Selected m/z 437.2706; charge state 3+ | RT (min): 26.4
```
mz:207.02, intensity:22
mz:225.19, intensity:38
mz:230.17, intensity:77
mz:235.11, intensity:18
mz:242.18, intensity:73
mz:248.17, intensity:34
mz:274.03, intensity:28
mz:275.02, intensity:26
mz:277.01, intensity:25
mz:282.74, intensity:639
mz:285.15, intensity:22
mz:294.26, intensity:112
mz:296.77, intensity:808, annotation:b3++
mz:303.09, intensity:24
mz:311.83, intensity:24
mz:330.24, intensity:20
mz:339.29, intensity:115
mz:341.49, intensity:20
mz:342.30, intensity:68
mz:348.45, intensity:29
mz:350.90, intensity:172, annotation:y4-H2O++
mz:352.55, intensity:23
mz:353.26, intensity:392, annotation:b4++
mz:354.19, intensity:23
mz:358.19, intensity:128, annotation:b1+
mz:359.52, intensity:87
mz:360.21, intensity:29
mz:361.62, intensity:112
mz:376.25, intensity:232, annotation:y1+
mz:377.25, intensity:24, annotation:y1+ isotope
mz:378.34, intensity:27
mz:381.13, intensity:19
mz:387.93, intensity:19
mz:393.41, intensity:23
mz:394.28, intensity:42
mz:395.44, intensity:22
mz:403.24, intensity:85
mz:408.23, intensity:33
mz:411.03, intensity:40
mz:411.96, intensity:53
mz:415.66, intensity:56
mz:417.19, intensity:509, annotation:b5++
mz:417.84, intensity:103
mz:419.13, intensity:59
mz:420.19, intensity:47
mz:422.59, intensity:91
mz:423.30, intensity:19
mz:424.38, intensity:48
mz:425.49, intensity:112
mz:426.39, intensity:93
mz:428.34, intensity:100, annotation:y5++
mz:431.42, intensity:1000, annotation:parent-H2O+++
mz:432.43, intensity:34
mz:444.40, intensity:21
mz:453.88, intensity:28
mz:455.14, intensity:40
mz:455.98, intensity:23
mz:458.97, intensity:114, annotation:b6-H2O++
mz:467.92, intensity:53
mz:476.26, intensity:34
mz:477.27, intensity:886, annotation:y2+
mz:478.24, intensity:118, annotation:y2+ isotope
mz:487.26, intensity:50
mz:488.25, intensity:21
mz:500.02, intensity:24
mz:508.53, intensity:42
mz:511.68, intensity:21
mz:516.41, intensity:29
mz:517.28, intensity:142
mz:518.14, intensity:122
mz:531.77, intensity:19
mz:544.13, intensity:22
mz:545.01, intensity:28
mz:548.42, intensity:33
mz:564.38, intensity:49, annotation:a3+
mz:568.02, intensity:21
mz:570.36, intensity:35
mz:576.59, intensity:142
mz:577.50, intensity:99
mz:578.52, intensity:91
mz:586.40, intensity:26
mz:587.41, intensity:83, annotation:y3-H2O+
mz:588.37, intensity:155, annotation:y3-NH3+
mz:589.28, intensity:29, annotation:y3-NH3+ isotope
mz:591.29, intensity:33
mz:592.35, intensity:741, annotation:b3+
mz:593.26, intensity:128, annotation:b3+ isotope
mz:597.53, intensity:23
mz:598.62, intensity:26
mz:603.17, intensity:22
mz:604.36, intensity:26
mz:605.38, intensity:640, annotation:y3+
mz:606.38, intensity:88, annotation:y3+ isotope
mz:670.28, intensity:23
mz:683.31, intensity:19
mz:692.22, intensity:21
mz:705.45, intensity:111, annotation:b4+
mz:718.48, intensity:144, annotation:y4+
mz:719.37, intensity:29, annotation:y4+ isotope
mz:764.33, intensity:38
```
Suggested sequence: (tmt)-QPHLQTK(tmt)
Certainty: 0.99
Theoretical neutral mass: 1308.7920 Da
Precursor error: -1.5 ppm
Intensity explained: 62%
Order taken from the database: none

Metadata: The origin of the sample is Homo sapiens. Sample details: fraction: 5. The sample was digested using trypsin. The peptide ions were fragmented by CID; the mass spectrometer was Orbitrap Fusion Lumos. Fragment masses are of low resolution, good to about 0.5 m/z.